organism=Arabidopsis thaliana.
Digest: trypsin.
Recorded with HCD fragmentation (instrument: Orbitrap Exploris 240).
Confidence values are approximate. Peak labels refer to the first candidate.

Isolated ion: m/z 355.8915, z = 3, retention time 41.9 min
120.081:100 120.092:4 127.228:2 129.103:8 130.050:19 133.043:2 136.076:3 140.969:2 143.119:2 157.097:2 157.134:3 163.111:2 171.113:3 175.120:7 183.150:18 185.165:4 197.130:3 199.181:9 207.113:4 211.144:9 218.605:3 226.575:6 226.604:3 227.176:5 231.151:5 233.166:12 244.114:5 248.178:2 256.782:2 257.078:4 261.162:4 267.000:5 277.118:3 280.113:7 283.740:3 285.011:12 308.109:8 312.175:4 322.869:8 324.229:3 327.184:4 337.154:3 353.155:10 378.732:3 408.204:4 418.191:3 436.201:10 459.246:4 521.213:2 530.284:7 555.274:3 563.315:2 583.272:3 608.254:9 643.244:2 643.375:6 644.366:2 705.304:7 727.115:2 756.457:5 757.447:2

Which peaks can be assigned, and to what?
- 175.120: y1 +R
- 312.175: y2 +H
- 459.246: y3 +F
- 530.284: y4 +A
- 643.375: y5 +I
- 756.457: y6 +L
- 378.732: y6^2
- 322.869: y8^3 +PI
- 197.130: b2 +VP
- 324.229: internal PIL
- 120.081: F immonium

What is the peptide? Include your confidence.
VPILIAFHR
Probability correct: 99%